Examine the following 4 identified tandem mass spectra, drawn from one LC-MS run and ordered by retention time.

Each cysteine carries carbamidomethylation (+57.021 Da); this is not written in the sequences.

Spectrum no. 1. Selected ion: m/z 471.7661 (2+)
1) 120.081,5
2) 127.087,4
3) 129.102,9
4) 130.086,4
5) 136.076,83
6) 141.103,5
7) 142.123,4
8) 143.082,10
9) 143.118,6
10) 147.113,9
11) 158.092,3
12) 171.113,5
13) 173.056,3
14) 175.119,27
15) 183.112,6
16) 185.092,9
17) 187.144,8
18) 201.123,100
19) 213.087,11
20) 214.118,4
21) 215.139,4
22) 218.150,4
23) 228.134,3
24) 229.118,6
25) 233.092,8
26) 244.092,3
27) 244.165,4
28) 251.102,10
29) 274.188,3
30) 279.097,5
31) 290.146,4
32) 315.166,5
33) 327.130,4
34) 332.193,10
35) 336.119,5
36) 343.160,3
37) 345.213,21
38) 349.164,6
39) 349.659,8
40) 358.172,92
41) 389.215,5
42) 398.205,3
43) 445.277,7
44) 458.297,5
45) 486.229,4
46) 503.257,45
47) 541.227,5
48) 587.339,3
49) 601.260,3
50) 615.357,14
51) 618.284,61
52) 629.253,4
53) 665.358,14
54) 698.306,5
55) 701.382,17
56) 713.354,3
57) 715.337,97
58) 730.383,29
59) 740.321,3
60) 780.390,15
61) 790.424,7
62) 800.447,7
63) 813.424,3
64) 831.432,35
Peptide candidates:
  AAVNELPTK | 90%
PTMs: none | Precursor error: -0.6 ppm | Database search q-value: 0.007
Identified fragments: 147.113 is y1, 345.213 is y3, 458.297 is y4, 587.339 is y5, 701.382 is y6, 800.447 is y7, 143.082 is b2, 129.102 is y1-H2O, 130.086 is y1-NH3

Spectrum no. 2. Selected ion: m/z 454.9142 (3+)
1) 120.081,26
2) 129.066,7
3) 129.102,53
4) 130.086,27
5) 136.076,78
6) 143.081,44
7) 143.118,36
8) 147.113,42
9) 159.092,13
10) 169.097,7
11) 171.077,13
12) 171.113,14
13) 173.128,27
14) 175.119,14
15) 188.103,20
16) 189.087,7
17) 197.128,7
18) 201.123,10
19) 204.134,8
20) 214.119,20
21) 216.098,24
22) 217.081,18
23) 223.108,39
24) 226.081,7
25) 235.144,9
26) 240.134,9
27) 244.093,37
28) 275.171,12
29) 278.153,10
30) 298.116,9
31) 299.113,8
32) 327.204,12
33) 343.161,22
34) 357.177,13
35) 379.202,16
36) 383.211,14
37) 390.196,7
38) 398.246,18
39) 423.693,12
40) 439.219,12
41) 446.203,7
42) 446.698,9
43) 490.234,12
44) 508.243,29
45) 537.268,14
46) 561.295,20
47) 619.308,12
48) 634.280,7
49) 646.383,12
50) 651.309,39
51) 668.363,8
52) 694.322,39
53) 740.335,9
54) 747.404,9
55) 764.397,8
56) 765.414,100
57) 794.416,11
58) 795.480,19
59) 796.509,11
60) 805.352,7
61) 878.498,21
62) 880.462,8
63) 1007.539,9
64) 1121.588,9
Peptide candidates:
  AAVNELPTKYEK | 99%
PTMs: none | Precursor error: +1.2 ppm | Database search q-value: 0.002
Identified fragments: 147.113 is y1, 439.219 is y3, 668.363 is y5, 765.414 is y6, 383.211 is y6++, 878.498 is y7, 1007.539 is y8, 1121.588 is y9, 561.295 is y9++, 143.081 is b2, 129.102 is y1-H2O, 130.086 is y1-NH3, 747.404 is y6-H2O, 327.204 is int. PTK, 343.161 is int. VNE, 357.177 is int. NEL, 619.308 is int. PTKYE, 136.076 is immonium Y

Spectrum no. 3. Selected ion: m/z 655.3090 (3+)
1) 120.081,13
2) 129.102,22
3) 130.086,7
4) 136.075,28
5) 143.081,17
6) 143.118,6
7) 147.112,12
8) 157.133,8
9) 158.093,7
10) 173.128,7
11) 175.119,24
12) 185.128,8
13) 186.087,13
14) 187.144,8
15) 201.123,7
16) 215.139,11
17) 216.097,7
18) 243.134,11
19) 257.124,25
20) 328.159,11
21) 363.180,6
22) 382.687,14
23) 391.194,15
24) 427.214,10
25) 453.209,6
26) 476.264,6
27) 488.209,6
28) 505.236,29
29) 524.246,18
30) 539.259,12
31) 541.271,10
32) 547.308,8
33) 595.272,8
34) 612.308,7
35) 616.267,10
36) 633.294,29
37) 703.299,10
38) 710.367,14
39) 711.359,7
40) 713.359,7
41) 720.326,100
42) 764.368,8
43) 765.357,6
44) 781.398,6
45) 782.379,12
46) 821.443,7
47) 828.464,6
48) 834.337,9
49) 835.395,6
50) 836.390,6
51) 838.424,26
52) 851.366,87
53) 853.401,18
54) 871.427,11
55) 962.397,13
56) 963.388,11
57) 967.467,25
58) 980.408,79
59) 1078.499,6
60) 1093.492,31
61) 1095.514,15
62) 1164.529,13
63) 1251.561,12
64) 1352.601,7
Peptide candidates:
  AANAGGVAVSGLEM(ox)SQNSER | 99%
PTMs: oxidation on M14 | Precursor error: -0.7 ppm | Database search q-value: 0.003
Identified fragments: 175.119 is y1, 391.194 is y3, 505.236 is y4, 633.294 is y5, 720.326 is y6, 1352.601 is y12, 143.081 is b2, 257.124 is b3, 328.159 is b4, 541.271 is b7, 612.308 is b8, 158.093 is y1-NH3, 488.209 is y4-NH3, 616.267 is y5-NH3, 703.299 is y6-NH3, 524.246 is b7-NH3, 186.087 is int. AGG

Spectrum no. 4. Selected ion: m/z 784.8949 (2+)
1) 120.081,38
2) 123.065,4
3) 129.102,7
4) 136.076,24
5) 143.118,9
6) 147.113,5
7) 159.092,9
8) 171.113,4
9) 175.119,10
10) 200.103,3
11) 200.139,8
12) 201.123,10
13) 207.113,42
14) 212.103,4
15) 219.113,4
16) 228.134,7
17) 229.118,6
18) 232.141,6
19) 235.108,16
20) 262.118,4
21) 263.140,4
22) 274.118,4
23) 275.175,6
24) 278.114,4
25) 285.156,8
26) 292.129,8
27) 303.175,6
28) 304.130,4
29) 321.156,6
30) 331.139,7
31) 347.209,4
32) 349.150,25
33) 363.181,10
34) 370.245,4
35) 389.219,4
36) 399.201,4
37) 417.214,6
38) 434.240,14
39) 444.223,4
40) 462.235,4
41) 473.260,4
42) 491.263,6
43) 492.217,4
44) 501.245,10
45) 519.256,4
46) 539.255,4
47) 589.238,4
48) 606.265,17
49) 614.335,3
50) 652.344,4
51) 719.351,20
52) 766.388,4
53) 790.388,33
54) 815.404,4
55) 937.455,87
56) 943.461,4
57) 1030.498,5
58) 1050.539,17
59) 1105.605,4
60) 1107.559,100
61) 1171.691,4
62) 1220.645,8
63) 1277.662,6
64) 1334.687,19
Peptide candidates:
  SFGGIGIFAINEMGR | 99%
PTMs: none | Precursor error: -4.1 ppm | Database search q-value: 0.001
Identified fragments: 175.119 is y1, 232.141 is y2, 363.181 is y3, 606.265 is y5, 719.351 is y6, 790.388 is y7, 937.455 is y8, 1050.539 is y9, 1107.559 is y10, 1220.645 is y11, 1277.662 is y12, 1334.687 is y13, 235.108 is b2, 292.129 is b3, 349.150 is b4, 462.235 is b5, 519.256 is b6, 589.238 is y5-NH3, 274.118 is b3-H2O, 331.139 is b4-H2O, 444.223 is b5-H2O, 501.245 is b6-H2O, 614.335 is b7-H2O, 207.113 is a2, 321.156 is a4, 434.240 is a5, 491.263 is a6, 143.118 is int. GI-CO, 171.113 is int. GI, 200.139 is int. IN-CO, 219.113 is int. FA, 228.134 is int. IN, 262.118 is int. FGG, 285.156 is int. GGIG, 389.219 is int. GIFA, 120.081 is immonium F

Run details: The digest was prepared with trypsin. Precursors were fragmented using HCD; instrument: Q Exactive HF.